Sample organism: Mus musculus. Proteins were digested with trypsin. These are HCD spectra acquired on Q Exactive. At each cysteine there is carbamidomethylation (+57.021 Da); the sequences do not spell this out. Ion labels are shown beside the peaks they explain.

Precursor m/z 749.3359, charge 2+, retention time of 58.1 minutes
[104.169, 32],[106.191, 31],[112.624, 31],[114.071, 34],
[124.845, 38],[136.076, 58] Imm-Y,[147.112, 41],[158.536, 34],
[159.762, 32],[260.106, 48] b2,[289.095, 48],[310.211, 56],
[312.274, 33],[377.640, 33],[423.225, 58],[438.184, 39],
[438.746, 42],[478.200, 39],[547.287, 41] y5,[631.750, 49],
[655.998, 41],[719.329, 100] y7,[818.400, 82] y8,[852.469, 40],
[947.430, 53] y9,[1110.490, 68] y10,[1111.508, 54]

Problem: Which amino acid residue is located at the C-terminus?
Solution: Arginine, R.

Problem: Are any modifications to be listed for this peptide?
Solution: The answer is no.

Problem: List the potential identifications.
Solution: VCQYEVGDDLSGR (confident)

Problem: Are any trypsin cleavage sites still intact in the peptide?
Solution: No missed cleavages.